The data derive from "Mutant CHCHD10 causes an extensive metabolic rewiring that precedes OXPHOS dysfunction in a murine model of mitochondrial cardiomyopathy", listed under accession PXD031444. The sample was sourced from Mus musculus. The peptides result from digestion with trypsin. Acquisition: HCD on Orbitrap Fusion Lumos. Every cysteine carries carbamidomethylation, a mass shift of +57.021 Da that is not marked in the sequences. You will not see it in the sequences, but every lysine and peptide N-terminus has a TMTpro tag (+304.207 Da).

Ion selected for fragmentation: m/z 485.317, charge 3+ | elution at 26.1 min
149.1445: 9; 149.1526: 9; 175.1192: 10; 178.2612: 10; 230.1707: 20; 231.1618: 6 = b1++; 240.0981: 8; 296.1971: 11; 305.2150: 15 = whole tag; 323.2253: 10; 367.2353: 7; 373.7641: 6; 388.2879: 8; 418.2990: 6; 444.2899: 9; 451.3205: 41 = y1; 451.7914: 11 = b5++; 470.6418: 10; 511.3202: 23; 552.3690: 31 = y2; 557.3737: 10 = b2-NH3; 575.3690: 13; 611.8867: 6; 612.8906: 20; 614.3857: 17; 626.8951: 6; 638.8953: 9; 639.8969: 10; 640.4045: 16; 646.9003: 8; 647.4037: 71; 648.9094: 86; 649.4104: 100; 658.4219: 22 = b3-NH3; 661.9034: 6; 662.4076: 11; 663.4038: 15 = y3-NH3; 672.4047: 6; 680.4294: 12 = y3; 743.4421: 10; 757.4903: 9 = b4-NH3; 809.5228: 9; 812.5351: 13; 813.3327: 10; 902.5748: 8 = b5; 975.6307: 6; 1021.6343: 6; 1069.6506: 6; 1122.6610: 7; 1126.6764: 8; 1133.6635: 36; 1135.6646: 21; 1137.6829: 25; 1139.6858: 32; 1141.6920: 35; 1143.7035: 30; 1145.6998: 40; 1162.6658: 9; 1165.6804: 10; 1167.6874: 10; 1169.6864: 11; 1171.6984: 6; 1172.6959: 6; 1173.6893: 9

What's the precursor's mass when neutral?
1452.929 Da, obtained as 3 × (m/z − 1.00728).

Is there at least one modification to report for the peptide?
Modifications to report: none.

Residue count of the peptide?
Peptide length = 7 residues.

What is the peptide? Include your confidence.
RLTVQTK
Confidence in the match: 98%

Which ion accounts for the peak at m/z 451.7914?
It is b5++ at m/z 451.7914: the first 5 residues (RLTVQ), charge 2+.

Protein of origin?
Spectrin beta chain, non-erythrocytic 1 (Sptbn1, Q62261), residues 1460 to 1466.

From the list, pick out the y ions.
y1, y2 and y3.

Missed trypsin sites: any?
It contains 1, located after R1.